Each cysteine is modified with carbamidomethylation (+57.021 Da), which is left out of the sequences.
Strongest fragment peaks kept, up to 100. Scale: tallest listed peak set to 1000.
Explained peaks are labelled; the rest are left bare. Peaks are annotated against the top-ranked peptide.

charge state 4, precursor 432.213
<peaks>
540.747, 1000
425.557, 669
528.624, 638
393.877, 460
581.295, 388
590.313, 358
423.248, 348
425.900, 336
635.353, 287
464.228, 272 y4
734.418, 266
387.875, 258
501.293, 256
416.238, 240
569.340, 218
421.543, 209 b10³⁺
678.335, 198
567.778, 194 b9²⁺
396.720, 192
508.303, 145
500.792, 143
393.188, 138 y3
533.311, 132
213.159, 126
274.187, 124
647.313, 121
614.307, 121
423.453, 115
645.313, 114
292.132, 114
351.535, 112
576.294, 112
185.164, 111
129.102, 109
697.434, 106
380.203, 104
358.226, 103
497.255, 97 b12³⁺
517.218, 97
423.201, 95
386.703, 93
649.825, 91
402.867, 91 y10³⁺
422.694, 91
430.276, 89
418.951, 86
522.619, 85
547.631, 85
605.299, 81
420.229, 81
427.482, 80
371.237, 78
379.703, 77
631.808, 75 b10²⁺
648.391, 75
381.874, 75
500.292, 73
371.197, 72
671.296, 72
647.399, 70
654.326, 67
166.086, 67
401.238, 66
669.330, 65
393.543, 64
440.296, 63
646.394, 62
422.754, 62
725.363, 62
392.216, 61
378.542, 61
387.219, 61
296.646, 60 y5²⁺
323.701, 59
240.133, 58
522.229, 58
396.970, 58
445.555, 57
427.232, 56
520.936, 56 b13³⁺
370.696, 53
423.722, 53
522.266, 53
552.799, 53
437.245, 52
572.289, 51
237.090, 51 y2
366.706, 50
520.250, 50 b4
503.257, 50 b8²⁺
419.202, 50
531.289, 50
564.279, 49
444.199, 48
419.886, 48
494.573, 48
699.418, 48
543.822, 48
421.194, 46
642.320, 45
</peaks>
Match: RFTDTRLDEQARAM(+15.99) - fairly high
Calculated monoisotopic mass: 1724.8264 Da; From protein: Elongation factor Tu, chloroplastic (CHLRE_17g737250v5, A8JCA8); Protein positions: 179-192; Protein's organism: Chlamydomonas reinhardtii; Observed mass: 1724.823 Da; Specificity: one end was not made by the enzyme; Residues the ladder does not order: R1-D4, T5-D8

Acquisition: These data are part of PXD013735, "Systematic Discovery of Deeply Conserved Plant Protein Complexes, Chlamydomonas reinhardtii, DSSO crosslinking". Biological source: Chlamydomonas reinhardtii. Sample conditions: run type: fraction series; strain: UTEX 90; material: whole-cell native extract; treatment: DSSO crosslinking (0.5 mM, 1 hour); extract: size exclusion chromatography fraction of native extract; fraction: SEC fraction 10. Digestion enzyme: chymotrypsin. Mass spectrometer: Orbitrap Fusion Lumos. Fragmentation method: CID.